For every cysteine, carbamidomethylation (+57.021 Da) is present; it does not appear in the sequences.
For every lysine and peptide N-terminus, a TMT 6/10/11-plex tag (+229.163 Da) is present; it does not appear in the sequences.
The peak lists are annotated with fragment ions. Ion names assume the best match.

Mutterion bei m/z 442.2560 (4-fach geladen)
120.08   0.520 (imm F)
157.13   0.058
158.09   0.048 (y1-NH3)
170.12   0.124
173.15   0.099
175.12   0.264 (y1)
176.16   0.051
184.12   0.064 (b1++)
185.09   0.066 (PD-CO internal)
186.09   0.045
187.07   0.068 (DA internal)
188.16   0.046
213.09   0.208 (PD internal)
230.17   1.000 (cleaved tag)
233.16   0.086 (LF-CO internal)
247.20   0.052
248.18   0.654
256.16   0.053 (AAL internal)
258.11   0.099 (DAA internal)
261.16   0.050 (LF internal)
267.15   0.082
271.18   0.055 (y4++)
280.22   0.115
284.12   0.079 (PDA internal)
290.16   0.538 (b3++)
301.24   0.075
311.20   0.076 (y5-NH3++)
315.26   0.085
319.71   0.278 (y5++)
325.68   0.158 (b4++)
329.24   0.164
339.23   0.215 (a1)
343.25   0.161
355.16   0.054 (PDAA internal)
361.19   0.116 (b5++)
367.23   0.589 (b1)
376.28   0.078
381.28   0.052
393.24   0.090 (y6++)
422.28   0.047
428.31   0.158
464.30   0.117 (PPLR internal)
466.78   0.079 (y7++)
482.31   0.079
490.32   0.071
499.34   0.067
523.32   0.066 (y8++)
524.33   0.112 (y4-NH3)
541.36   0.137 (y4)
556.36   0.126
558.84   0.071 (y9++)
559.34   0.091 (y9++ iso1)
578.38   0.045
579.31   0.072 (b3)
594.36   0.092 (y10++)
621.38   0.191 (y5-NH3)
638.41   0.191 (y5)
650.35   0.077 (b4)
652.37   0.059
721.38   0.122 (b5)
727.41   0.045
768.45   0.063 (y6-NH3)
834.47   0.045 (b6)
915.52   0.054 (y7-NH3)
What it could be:
#1 HPDAALFFPPLRR | 0.99
Mods: only the fixed ones | Calculated monoisotopic mass: 1764.9990 Da | Mass error: -2.3 ppm | Matched intensity: 71% | Source protein: Matrix metalloproteinase-28 (MMP28, Q9H239) | Observed mass: 1764.995 Da | Order not shown by the fragments: P2-D3, P10-R12

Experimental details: Species sampled: Homo sapiens. Sample details: material: lung tissue; clinical group: never-smoker lung adenocarcinoma without EGFR or ALK alteration; extract: tryptic peptides, high-pH reversed-phase fraction, global proteome; fraction: 19. The protease used was trypsin. Spectra from Q Exactive, fragmentation method HCD.